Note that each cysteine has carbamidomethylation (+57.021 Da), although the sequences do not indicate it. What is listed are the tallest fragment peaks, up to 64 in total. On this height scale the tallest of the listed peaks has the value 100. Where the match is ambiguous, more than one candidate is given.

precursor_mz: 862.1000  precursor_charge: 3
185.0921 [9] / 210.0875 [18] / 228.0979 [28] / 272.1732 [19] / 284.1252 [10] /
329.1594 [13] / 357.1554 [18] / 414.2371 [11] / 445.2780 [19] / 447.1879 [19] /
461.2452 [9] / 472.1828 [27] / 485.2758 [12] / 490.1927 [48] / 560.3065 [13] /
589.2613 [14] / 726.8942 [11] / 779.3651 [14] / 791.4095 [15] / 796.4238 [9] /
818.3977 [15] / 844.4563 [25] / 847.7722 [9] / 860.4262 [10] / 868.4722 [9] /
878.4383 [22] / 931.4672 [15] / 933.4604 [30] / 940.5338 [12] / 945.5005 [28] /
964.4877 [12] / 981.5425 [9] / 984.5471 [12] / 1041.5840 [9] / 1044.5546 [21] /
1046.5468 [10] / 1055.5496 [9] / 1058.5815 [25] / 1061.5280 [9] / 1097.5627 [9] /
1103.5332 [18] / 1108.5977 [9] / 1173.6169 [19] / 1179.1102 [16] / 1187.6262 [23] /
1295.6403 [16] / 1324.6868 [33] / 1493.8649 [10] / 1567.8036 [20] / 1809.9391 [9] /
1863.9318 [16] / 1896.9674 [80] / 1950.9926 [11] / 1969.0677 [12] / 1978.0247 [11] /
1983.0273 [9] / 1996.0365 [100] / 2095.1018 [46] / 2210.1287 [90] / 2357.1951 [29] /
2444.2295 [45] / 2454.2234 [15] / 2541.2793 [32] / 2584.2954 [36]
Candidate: (+43.01)-PSFDVVSELDKHELTNAVDNAIK
Reliability: medium, 75%
Other possibilities: none found
Measured neutral mass: 2583.278 Da
Assignments:
mz,ion
210.0875,b2-H2O
228.0979,b2
357.1554,b3-H2O
445.2780,y4
472.1828,b4-H2O
490.1927,b4
560.3065,y5
589.2613,b5
726.8942,y13²⁺
844.4563,y8
945.5005,y9
1058.5815,y10
1179.1102,y21²⁺
1187.6262,y11
1324.6868,y12
1567.8036,y14
1809.9391,y16
1896.9674,y17
1978.0247,y18-H2O
1996.0365,y18
2095.1018,y19
2210.1287,y20
2357.1951,y21
2444.2295,y22
2584.2954,p

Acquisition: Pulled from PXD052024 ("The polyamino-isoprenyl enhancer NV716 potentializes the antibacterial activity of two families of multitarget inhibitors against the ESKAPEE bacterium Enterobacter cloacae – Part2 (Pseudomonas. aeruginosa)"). Organism(s): Pseudomonas aeruginosa BWHPSA046. Sample conditions: strain: PAO1; material: total cell lysate; extract: streptavidin enrichment of desthiobiotin-clicked proteins. The enzyme used for digestion was trypsin. The peptides were measured on Q Exactive Plus. Fragments with a clear isotope pattern were recalculated as singly charged ions.